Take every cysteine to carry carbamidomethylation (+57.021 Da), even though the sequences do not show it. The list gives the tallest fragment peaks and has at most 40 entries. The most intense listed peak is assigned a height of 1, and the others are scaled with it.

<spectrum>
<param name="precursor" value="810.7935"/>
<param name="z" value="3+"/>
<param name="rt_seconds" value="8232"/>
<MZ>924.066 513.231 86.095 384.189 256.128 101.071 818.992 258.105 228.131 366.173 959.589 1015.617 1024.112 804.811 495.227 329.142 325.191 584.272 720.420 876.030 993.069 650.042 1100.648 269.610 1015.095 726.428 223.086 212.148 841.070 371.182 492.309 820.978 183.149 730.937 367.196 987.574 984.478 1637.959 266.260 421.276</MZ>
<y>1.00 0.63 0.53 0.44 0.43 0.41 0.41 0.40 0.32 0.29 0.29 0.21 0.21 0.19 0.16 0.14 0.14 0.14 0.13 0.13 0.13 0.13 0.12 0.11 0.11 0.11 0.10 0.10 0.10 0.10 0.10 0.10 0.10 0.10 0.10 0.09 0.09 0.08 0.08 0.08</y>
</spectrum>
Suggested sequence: [Formyl]-NIQEAPLPLNVILSISHAVFVK [40%]
Explained peaks: {"imm(L/I)": 86.095, "imm(Q)": 101.071, "a2": 228.131, "b2": 256.128, "b3-H2O": 366.173, "b3": 384.189, "y4": 492.309, "b4-H2O": 495.227, "b4": 513.231, "b5": 584.272, "y15^2": 818.992, "y17^2": 924.066, "y18^2": 959.589, "y9": 987.574, "y19-H2O^2": 1015.095, "y19^2": 1024.112, "y10": 1100.648}

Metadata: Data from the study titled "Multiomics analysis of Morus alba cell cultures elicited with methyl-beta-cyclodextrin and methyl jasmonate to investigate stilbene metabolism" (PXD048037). Sample source (organism): Morus alba. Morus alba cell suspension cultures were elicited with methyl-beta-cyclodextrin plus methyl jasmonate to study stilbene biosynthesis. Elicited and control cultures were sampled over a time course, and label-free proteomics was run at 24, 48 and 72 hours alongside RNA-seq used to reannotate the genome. Experimental condition: material: suspension culture cells; extract: total protein, phenol extraction, tryptic digest; time: 72 h. Enzyme used for proteolysis: trypsin. For these measurements the instrument was 6550 iFunnel Q-TOF LC/MS and fragmentation was done by CID.